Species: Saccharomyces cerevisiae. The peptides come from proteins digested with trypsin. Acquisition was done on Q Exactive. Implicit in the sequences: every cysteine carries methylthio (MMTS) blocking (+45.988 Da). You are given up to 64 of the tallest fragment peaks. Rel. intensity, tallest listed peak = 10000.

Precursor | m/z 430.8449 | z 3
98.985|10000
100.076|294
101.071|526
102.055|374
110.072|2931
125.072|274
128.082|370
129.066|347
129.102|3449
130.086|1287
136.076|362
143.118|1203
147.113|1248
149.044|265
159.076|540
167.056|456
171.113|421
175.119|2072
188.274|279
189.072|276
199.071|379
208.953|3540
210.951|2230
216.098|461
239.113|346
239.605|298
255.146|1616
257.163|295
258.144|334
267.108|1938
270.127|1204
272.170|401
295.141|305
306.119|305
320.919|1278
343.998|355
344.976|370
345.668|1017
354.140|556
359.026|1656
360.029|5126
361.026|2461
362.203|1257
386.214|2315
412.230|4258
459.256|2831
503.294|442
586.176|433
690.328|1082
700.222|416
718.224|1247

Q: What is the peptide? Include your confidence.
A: HESCTNNPSQK
Est. probability: 0.99

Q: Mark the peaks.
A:
147.113,y1
362.203,y3
459.256,y4
267.108,b2
354.140,b3
718.224,b6
129.102,y1-H2O
130.086,y1-NH3
258.144,y2-NH3
586.176,b5-H2O
700.222,b6-H2O
239.113,a2
101.071,immonium Q
102.055,immonium E
110.072,immonium H